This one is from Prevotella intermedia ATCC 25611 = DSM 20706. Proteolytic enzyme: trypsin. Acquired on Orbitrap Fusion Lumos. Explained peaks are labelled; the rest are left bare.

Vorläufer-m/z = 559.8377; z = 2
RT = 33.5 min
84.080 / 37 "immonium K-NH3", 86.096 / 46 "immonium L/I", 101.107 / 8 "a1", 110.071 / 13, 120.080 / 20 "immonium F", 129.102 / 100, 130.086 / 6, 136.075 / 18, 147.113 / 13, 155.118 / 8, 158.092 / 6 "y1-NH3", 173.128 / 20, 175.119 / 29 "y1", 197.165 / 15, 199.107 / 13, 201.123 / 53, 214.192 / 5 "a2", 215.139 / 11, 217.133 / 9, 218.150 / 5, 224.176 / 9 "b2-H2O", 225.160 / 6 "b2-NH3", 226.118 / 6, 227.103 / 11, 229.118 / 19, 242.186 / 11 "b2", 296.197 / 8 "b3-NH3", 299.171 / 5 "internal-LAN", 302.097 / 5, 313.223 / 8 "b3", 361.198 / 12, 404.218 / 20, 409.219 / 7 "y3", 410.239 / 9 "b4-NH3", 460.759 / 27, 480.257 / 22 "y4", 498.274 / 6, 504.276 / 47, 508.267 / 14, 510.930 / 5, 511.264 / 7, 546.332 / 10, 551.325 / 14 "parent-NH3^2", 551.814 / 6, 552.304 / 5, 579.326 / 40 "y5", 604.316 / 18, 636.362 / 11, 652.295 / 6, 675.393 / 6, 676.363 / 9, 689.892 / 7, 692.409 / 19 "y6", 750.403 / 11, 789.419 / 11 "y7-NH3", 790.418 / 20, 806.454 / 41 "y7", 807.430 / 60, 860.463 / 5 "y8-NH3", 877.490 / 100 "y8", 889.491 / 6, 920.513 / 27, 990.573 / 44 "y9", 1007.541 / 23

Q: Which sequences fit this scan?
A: KLANLVASFR (prob. 0.99)